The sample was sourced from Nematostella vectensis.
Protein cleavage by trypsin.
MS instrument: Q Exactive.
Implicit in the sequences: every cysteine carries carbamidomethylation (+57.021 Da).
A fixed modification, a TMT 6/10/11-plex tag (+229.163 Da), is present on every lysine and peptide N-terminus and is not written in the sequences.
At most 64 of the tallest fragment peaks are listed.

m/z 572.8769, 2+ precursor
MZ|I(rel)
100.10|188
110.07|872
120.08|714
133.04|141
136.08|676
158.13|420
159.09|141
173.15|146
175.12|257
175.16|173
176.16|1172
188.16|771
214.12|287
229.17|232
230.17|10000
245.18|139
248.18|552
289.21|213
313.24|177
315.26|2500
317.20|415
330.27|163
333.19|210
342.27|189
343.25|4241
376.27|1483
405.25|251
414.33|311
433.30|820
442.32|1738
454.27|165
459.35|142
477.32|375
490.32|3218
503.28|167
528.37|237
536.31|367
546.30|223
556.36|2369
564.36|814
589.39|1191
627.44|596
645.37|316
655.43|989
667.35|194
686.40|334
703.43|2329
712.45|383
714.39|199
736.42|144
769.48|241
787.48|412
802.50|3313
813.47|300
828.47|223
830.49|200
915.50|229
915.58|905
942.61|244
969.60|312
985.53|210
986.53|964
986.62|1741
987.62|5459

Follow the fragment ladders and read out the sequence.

Precursor at m/z 572.8769 and 2+, hence neutral mass 1143.739 Da.

y ladder as read from the C-terminus, with water plus a proton (19.018) as the base:
y1 376.27: +357.25 = K(+229.16)
y2 433.30: +57.03 = G
y3 490.32: +57.02 = G
y4 589.39: +99.07 = V
y5 703.43: +114.04 = N
y6 802.50: +99.07 = V
The last y ion falls 342.25 short of MH+, which corresponds to L/I with the terminal +229.16

b fragments, read from the N-terminus, starting with one proton (1.007):
b1 343.25: +342.24 = L/I with the terminal +229.16
b2 442.32: +99.07 = V
b3 556.36: +114.04 = N
b4 655.43: +99.07 = V
b5 712.45: +57.02 = G
b6 769.48: +57.03 = G
Subtract the last b ion from the whole peptide (MH+, less water): 357.26 = K(+229.16)

Spectrum assigned to IVNVGGK (calc. 1143.738 Da). These steps cannot tell L from I.

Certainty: confident
Peak assignments: int VN 214.12; tag ion 230.17; a1 315.26; b1 343.25; y1 376.27; a2 414.33; y2 433.30; b2 442.32; y3 490.32; a3 528.37; b3 556.36; precursor-NH3++ 564.36; y4 589.39; a4 627.44; b4 655.43; y5-NH3 686.40; y5 703.43; b5 712.45; b6 769.48; y6 802.50